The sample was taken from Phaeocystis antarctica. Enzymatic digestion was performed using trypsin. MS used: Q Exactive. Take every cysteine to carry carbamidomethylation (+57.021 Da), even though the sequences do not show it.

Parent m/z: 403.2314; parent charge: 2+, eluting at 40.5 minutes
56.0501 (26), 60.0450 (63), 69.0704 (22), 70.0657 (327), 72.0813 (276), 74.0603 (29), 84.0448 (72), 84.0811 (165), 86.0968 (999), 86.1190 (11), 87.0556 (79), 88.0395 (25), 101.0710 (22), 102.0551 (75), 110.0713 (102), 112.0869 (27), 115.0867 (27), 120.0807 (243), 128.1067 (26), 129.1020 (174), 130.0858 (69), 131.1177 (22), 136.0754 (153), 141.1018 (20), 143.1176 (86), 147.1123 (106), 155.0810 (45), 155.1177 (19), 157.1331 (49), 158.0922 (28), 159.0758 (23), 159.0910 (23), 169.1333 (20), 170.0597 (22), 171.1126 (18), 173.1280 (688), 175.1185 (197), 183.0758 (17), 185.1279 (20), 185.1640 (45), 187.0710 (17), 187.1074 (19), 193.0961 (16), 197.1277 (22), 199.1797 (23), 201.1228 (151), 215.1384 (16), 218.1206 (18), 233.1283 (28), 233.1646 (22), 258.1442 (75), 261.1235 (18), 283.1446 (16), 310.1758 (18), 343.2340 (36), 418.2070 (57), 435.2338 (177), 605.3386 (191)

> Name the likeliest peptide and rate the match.
SLGIPYR
Assignment confidence: 85%
Runners-up: none of these, 15%

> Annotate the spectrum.
175.1185 y1, 435.2338 y3, 605.3386 y5, 201.1228 b2, 258.1442 b3, 158.0922 y1-NH3, 418.2070 y3-NH3, 60.0450 a1, 173.1280 a2, 143.1176 internal LG-CO, 171.1126 internal LG, 233.1283 internal PY-CO, 261.1235 internal PY, 70.0657 immonium P, 86.0968 immonium L/I, 112.0869 immonium R-NH3, 136.0754 immonium Y

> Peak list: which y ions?
y1, y3 and y5.

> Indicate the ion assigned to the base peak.
The peak at m/z 86.0968 belongs to immonium L/I, i.e. the immonium ion of leucine or isoleucine.